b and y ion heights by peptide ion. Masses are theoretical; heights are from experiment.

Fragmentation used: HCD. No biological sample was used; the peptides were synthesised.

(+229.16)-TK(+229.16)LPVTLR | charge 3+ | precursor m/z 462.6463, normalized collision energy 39
175.119 = 910 y1 | 288.203 = 80 y2 | 293.190 = 10 y5(2+) | 331.218 = 90 b1 | 344.742 = 470 b2(2+)
389.251 = 80 y3 | 401.284 = 1000 b3(2+) | 449.810 = 110 b4(2+) | 488.319 = 70 y4 | 499.344 = 440 b5(2+)
528.361 = 140 y7(2+) | 549.868 = 200 b6(2+) | 585.372 = 390 y5 | 606.410 = 90 b7(2+) | 688.476 = 40 b2
698.456 = 110 y6 | 801.560 = 40 b3

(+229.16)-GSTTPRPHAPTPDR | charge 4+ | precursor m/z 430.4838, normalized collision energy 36
175.119 = 870 y1 | 194.103 = 70 y3(2+) | 287.192 = 60 b1 | 290.146 = 80 y2 | 293.153 = 180 y5(2+)
355.200 = 130 b8(3+) | 374.224 = 80 b2 | 387.199 = 860 y3 | 415.240 = 310 b6(2+) | 463.766 = 420 b7(2+)
475.271 = 290 b3 | 488.246 = 270 y4 | 532.296 = 1000 b8(2+) | 567.815 = 240 b9(2+) | 572.305 = 130 y10(2+)
576.319 = 160 b4 | 585.299 = 550 y5 | 656.336 = 50 y6 | 890.448 = 50 y8

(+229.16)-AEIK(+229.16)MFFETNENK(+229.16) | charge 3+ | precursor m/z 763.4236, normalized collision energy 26
301.207 = 125 b1 | 376.276 = 266 y1 | 430.250 = 203 b2 | 450.800 = 172 b4(2+) | 490.319 = 375 y2
516.320 = 312 b5(2+) | 543.334 = 62 b3 | 589.854 = 641 b6(2+) | 619.361 = 203 y3 | 663.388 = 406 b7(2+)
727.910 = 1000 b8(2+) | 733.404 = 266 y4 | 778.433 = 406 b9(2+) | 834.452 = 359 y5 | 835.455 = 344 b10(2+)
873.468 = 141 y10(2+) | 899.976 = 391 b11(2+) | 930.010 = 188 y11(2+) | 956.998 = 109 b12(2+) | 963.494 = 141 y6
994.532 = 172 y12(2+) | 1110.563 = 125 y7

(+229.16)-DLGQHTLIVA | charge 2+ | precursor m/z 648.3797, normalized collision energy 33
189.123 = 20 y2 | 345.197 = 30 b1 | 390.714 = 360 b5(2+) | 441.238 = 1000 b6(2+) | 458.281 = 10 b2
497.780 = 370 b7(2+) | 515.303 = 30 b3 | 554.322 = 140 b8(2+) | 603.856 = 20 b9(2+) | 643.361 = 190 b4
780.420 = 30 b5 | 881.468 = 10 b6

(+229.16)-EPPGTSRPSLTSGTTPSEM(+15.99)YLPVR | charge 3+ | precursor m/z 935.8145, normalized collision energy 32
175.119 = 200 y1 | 359.213 = 1000 b1 | 371.240 = 100 y3 | 456.266 = 50 b2 | 477.764 = 200 b7(2+)
799.423 = 50 b14(2+) | 849.947 = 200 b15(2+) | 1006.510 = 100 b18(2+) | 1080.028 = 50 b19(2+) | 1107.550 = 100 y9
1175.589 = 50 y22(2+) | 1224.115 = 500 y23(2+)

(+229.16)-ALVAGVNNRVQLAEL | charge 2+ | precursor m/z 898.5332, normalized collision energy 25
261.145 = 40 y2 | 301.207 = 500 b1 | 332.182 = 30 y3 | 414.291 = 670 b2 | 445.266 = 30 y4
513.360 = 750 b3 | 562.841 = 120 b9(2+) | 573.324 = 40 y5 | 584.397 = 420 b4 | 612.375 = 60 b10(2+)
641.418 = 90 b5 | 676.404 = 270 b11(2+) | 732.946 = 400 b12(2+) | 740.487 = 170 b6 | 768.465 = 580 b13(2+)
828.494 = 30 y7 | 832.986 = 1000 b14(2+) | 854.530 = 80 b7 | 942.537 = 40 y8 | 968.573 = 30 b8
1056.580 = 100 y9 | 1155.648 = 40 y10 | 1212.670 = 180 y11 | 1223.742 = 30 b10 | 1283.707 = 270 y12
1382.775 = 130 y13 | 1495.859 = 90 y14

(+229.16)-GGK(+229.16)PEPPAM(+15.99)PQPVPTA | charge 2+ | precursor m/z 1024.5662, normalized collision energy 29
191.103 = 50 y2 | 287.192 = 10 b1 | 288.155 = 1000 y3 | 387.224 = 10 y4 | 484.277 = 230 y5
596.858 = 90 b8(2+) | 670.376 = 480 b9(2+) | 701.471 = 180 b3 | 709.388 = 150 y7 | 718.902 = 30 b10(2+)
782.932 = 870 b11(2+) | 831.458 = 50 b12(2+) | 856.423 = 10 y8 | 880.992 = 690 b13(2+) | 927.566 = 350 b5
980.042 = 20 b15(2+) | 1121.566 = 50 y11 | 1192.709 = 90 b8 | 1339.744 = 230 b9 | 1564.856 = 70 b11
1760.977 = 20 b13

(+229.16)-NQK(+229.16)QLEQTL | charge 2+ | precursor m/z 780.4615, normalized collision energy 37
132.102 = 50 y1 | 233.150 = 80 y2 | 344.213 = 170 b1 | 361.208 = 20 y3 | 472.272 = 120 b2
479.298 = 460 b4(2+) | 535.840 = 400 b5(2+) | 600.361 = 1000 b6(2+) | 664.390 = 890 b7(2+) | 714.914 = 320 b8(2+)
829.530 = 60 b3 | 957.588 = 100 b4 | 1070.672 = 60 b5 | 1088.651 = 50 y7 | 1199.715 = 100 b6
1216.710 = 40 y8 | 1327.773 = 10 b7

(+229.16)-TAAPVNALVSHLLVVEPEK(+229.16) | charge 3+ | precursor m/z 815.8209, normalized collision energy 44
331.218 = 120 b1 | 376.276 = 440 y1 | 402.255 = 270 b2 | 473.292 = 1000 b3 | 505.318 = 90 y2
570.345 = 60 b4 | 602.371 = 770 y3 | 645.872 = 30 b11(2+) | 669.413 = 440 b5 | 702.414 = 30 b12(2+)
731.414 = 160 y4 | 783.456 = 390 b6 | 830.482 = 130 y5 | 854.493 = 630 b7 | 922.546 = 10 b16(2+)
929.551 = 70 y6 | 967.577 = 320 b8 | 1042.635 = 60 y7 | 1066.646 = 160 b9 | 1153.678 = 190 b10
1155.719 = 30 y8

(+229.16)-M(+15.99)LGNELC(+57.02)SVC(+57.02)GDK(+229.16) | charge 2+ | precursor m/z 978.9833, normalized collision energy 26
376.276 = 1000 y1 | 377.206 = 90 b1 | 490.290 = 60 b2 | 491.303 = 20 y2 | 547.311 = 20 b3
548.324 = 60 y3 | 661.354 = 20 b4 | 708.355 = 110 y4 | 790.397 = 60 b5 | 807.423 = 40 y5
894.455 = 80 y6 | 903.481 = 60 b6 | 1054.486 = 90 y7 | 1063.511 = 20 b7 | 1150.543 = 20 b8
1167.570 = 80 y8 | 1249.612 = 40 b9 | 1296.613 = 30 y9 | 1409.642 = 20 b10 | 1410.656 = 30 y10
1467.677 = 70 y11 | 1580.761 = 60 y12 | 1581.691 = 130 b12

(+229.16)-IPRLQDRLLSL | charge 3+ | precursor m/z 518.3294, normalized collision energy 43
132.102 = 422 y1 | 219.134 = 516 y2 | 298.708 = 297 b3(2+) | 343.254 = 1000 b1 | 355.250 = 31 b4(2+)
419.279 = 172 b5(2+) | 440.307 = 31 b2 | 476.793 = 750 b6(2+) | 554.843 = 31 b7(2+) | 601.403 = 219 y5
605.867 = 281 y10(2+) | 611.385 = 16 b8(2+) | 711.443 = 16 b10(2+) | 716.430 = 78 y6 | 844.489 = 156 y7
952.578 = 47 b6 | 957.573 = 94 y8

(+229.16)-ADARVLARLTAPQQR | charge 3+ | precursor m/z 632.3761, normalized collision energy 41
175.119 = 790 y1 | 264.648 = 30 y4(2+) | 301.207 = 140 b1 | 303.178 = 70 y2 | 322.190 = 140 b4(2+)
371.724 = 30 b5(2+) | 416.234 = 1000 b2 | 428.266 = 50 b6(2+) | 431.236 = 30 y3 | 487.271 = 60 b3
528.289 = 310 y4 | 541.835 = 110 b8(2+) | 577.344 = 30 y10(2+) | 599.326 = 200 y5 | 626.878 = 150 y11(2+)
643.372 = 20 b4 | 648.901 = 50 b10(2+) | 700.374 = 290 y6 | 732.946 = 150 b12(2+) | 740.447 = 210 y13(2+)
742.441 = 30 b5 | 796.975 = 90 b13(2+) | 797.960 = 40 y14(2+) | 813.458 = 280 y7 | 861.005 = 330 b14(2+)

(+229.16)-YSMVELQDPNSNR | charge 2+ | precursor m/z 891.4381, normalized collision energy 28
175.119 = 30 y1 | 376.194 = 10 y3 | 393.234 = 80 b1 | 480.266 = 40 b2 | 587.290 = 1000 y5
611.306 = 60 b3 | 702.317 = 20 y6 | 710.374 = 70 b4 | 830.375 = 20 y7 | 839.417 = 90 b5
943.459 = 30 y8 | 952.501 = 40 b6 | 1072.502 = 30 y9 | 1080.560 = 30 b7 | 1171.570 = 20 y10
1195.587 = 340 b8 | 1389.643 = 30 y12